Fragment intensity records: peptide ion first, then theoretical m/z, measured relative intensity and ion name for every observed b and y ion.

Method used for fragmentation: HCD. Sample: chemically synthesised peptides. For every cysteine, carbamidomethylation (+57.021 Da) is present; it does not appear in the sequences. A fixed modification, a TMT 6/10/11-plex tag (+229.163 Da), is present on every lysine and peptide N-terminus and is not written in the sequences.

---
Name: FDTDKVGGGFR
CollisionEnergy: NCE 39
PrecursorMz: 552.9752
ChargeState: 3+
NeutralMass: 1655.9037
x: [175.119,322.187,377.239,379.209,436.230,475.293,492.266,493.252,532.806,533.303,582.837,583.330,592.320,593.313,611.348,639.858,640.843,668.369,708.340,741.903]
y: [60,3,14,3,6,100,51,34,6,43,17,71,17,9,11,20,23,54,57,31]
annotation: ["y1","y2","b1","y3","y4","y7^2+","b2","y5","y8^2+","b5^2+","b6^2+","y9^2+","y6","b3","b7^2+","b8^2+","y10^2+","b9^2+","b4","b10^2+"]

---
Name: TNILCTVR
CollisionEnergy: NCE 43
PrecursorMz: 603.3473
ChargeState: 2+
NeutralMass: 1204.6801
x: [175.119,274.187,331.218,375.235,445.261,535.266,558.345,648.350,671.429,761.434,831.460,875.477,932.507]
y: [95,16,20,13,75,9,100,13,40,6,15,11,7]
annotation: ["y1","y2","b1","y3","b2","y4","b3","y5","b4","y6","b5","y7","b6"]

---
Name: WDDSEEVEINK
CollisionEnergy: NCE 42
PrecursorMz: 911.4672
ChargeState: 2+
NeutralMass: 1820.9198
x: [376.276,416.250,490.319,531.276,603.403,646.303,732.445,733.335,831.514,862.378,960.556,991.421,1090.489,1219.532]
y: [70,41,54,69,32,100,18,19,11,42,4,62,18,15]
annotation: ["y1","b1","y2","b2","y3","b3","y4","b4","y5","b5","y6","b6","b7","b8"]

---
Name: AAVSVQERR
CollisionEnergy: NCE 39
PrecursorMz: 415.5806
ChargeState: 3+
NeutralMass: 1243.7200
x: [166.114,175.119,230.635,294.664,301.207,331.220,344.198,372.244,387.714,437.249,460.263,471.313,472.767,535.811,558.345,588.321,657.413,687.390,774.422,785.472,873.490,914.514]
y: [63,74,5,5,24,11,5,100,9,9,5,78,21,13,82,8,10,3,8,5,2,5]
annotation: ["y2^2+","y1","y3^2+","y4^2+","b1","y2","y5^2+","b2","y6^2+","y7^2+","y3","b3","y8^2+","b8^2+","b4","y4","b5","y5","y6","b6","y7","b7"]

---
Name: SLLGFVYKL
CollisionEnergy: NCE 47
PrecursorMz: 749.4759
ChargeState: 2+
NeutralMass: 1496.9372
x: [317.202,430.286,489.360,543.370,600.392,652.423,747.460,751.492,846.529,898.560,955.581,1009.592,1068.666]
y: [100,63,17,25,48,16,29,5,10,2,4,2,1]
annotation: ["b1","b2","y2","b3","b4","y3","b5","y4","b6","y5","y6","b7","y7"]

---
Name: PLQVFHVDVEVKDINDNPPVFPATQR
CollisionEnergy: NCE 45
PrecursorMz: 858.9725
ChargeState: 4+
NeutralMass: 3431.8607
x: [175.119,286.661,303.178,327.223,360.195,404.225,440.307,475.262,476.284,506.782,525.819,568.366,572.315,583.332,617.370,632.866,655.712,667.434,697.388,719.383,814.502,818.452,915.505,951.561,983.064,1010.555,1012.557,1050.630,1126.600,1165.657,1241.661,1264.725,1355.670,1393.768,1468.754]
y: [24,4,4,2,2,4,30,6,16,3,5,100,36,21,1,2,2,80,5,23,68,12,54,9,3,2,32,2,14,5,3,2,3,2,3]
annotation: ["y1","y5^2+","y2","b1","y6^2+","y3","b2","y4","b6^2+","y9^2+","b7^2+","b3","y5","b8^2+","b12^3+","b9^2+","b13^3+","b4","b10^2+","y6","b5","y7","y8","b6","b13^2+","b23^3+","y9","b7","y10","b8","y20^2+","b9","y12","b10","y13"]

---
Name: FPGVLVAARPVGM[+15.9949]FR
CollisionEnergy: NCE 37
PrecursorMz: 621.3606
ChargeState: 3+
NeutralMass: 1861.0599
x: [175.119,377.239,531.313,570.858,630.381,722.365,842.534]
y: [57,100,29,57,71,29,14]
annotation: ["y1","b1","b3","b9^2+","b4","y6","b6"]

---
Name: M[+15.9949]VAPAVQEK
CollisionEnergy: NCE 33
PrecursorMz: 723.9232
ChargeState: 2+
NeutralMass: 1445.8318
x: [376.276,377.206,450.771,476.274,486.290,505.318,547.311,633.377,644.364,715.401,732.445,803.482,814.469,900.535,942.528,971.572,1070.641]
y: [38,36,8,30,3,20,64,28,3,22,14,6,10,100,5,37,24]
annotation: ["y1","b1","y6^2+","b2","y7^2+","y2","b3","y3","b4","b5","y4","y5","b6","y6","b7","y7","y8"]

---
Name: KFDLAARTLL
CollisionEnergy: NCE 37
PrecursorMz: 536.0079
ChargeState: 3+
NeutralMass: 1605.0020
x: [132.102,245.186,294.218,367.752,425.265,481.807,502.335,517.326,552.845,573.372,644.409,757.493,872.520,1019.588]
y: [5,5,11,6,100,13,2,30,19,4,16,33,5,7]
annotation: ["y1","y2","b1^2+","b2^2+","b3^2+","b4^2+","y4","b5^2+","b6^2+","y5","y6","y7","y8","y9"]

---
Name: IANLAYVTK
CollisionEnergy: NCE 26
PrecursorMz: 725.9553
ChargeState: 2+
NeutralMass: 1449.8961
x: [343.254,376.276,414.291,477.323,528.334,576.392,641.418,712.456,739.455,810.492,875.519,923.576,974.587,1037.619,1075.635,1108.656]
y: [99,72,60,83,64,71,86,97,94,100,63,35,52,52,32,93]
annotation: ["b1","y1","b2","y2","b3","y3","b4","b5","y4","y5","b6","y6","b7","y7","b8","y8"]

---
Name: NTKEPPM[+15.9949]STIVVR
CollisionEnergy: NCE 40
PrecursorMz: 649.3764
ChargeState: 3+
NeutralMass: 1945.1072
x: [175.119,274.187,344.213,373.256,401.763,445.261,466.284,486.340,508.284,514.811,563.337,587.388,636.855,674.420,680.371,730.895,787.437,802.519,821.455,918.508,931.561,1015.560,1144.603]
y: [80,6,20,6,23,11,100,12,3,40,2,20,3,20,5,6,3,6,3,2,18,5,3]
annotation: ["y1","y2","b1","y3","b3^2+","b2","b4^2+","y4","y9^2+","b5^2+","b6^2+","y5","b7^2+","y6","b8^2+","b9^2+","b10^2+","b3","y7","y8","b4","y9","y10"]

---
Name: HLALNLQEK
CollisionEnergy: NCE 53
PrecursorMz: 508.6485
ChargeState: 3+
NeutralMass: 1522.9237
x: [184.118,240.660,276.179,367.229,376.276,480.313,505.318,551.350,633.377,664.434,778.477]
y: [5,7,6,100,20,39,13,31,3,4,2]
annotation: ["b1^2+","b2^2+","b3^2+","b1","y1","b2","y2","b3","y3","b4","b5"]

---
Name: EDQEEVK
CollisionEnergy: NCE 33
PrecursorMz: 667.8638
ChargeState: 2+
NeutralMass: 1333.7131
x: [359.213,376.276,474.240,475.344,602.298,604.387,731.341,733.429,860.383,861.488,959.452,976.515]
y: [36,58,100,32,17,21,20,22,33,48,28,27]
annotation: ["b1","y1","b2","y2","b3","y3","b4","y4","b5","y5","b6","y6"]